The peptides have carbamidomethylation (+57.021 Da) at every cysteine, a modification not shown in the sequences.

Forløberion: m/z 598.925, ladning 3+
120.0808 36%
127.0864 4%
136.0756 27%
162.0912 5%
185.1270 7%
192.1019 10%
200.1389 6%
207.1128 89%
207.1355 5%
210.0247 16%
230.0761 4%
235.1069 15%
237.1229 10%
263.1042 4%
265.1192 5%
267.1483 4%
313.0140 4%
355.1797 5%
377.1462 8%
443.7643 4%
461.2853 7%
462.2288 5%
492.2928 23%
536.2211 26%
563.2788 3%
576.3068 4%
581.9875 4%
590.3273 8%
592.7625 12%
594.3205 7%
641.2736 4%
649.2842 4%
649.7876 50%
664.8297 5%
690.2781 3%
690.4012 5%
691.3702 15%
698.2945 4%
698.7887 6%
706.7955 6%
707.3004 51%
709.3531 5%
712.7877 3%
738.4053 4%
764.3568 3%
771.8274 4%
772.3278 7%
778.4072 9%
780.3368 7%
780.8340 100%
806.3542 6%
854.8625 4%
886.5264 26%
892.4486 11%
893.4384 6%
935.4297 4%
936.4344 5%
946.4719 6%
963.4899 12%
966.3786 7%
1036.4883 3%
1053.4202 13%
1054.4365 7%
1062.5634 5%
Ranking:
1. SFFDNISCDDNR(+10)ER(+10) [99%]
Molecular formula: C60[13C]12H107N15[15N]8O28S | Calculated monoisotopic mass: 1793.7542 Da | Source protein: Protein LSM14 homolog A (LSM14A, Q8ND56) | Protein positions: 368-381 | Taxon: Homo sapiens
Ion assignments:
mz,ion
185.13,y1
594.32,y4
709.35,y5
355.18,y5 2+
536.22,y8 2+
592.76,y9 2+
649.79,y10 2+
707.30,y11 2+
780.83,y12 2+
235.11,b2
576.31,y4-H2O
806.35,y6-H2O
1053.42,y8-H2O
641.27,y10-NH3 2+
698.29,y11-H2O 2+
698.79,y11-NH3 2+
771.83,y12-H2O 2+
772.33,y12-NH3 2+
207.11,a2
230.08,int DN
263.10,int FD
377.15,int FDN
120.08,Imm-F

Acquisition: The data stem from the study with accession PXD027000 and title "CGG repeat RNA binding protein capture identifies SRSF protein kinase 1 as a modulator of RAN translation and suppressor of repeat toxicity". The sample is from Homo sapiens. Conditions of this sample: strain: HEK293T; material: cells; extract: FLAG pull-down of PP7-tagged RNA. Enzymatic digestion was performed using trypsin. Precursors were fragmented using HCD; instrument: Orbitrap Fusion.